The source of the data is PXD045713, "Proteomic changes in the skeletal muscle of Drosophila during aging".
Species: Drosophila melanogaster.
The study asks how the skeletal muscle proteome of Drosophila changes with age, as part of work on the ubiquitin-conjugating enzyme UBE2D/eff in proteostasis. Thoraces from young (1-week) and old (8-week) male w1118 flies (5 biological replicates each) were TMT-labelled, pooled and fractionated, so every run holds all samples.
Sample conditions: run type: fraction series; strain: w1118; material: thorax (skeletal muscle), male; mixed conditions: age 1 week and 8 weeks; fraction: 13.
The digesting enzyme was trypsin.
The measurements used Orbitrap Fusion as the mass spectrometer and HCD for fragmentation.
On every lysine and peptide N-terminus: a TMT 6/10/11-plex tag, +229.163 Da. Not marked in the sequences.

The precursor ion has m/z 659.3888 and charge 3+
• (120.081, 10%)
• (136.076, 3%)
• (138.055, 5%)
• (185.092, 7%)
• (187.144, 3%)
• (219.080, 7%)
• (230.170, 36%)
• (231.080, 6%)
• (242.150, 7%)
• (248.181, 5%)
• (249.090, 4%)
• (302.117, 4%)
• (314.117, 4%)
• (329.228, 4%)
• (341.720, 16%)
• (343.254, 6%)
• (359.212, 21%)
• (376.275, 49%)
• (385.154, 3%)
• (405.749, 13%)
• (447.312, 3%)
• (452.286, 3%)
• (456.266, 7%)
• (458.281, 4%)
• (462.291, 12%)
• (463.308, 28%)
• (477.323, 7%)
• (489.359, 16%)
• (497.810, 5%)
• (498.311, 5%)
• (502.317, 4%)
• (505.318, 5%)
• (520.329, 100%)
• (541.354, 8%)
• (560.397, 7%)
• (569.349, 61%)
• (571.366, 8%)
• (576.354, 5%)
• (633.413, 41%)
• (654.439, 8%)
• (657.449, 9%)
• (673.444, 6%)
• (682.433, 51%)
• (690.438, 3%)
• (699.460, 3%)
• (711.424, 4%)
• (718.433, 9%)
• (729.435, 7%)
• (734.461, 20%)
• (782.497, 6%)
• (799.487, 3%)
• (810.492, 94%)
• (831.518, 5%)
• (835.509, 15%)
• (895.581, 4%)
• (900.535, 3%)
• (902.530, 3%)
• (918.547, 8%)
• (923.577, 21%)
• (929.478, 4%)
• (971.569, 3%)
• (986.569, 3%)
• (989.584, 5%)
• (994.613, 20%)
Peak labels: y1+ 376.28, y2+ 463.31, y3+ 520.33, y4+ 633.41, y5+ 734.46, y6+ 835.51, b1+ 359.21, b2+ 456.27, b3+ 569.35, b4+ 682.43, b5+ 810.49, b6+ 923.58, b7+ 994.61, y3-H2O+ 502.32, y7-CH4SO+ 918.55, y8-CH4SO+ 989.58, a3+ 541.35, a4+ 654.44, a5+ 782.50, a6+ 895.58, int AM[Oxidation] 219.08, int M[Oxidation]T-H2O 231.08, int IQ 242.15, int M[Oxidation]T 249.09, int PLIQ 452.29, tag ion 230.17
Interpretation: EPLIQIAM[Oxidation]TTLGSK
How sure: 0.99
Modifications: oxidation on M8 | Theoretical neutral mass: 1975.1429 Da | Precursor error: +0.8 ppm | Explained intensity: 74% | Precursor neutral mass: 1975.145 Da | Residues the ladder does not order: none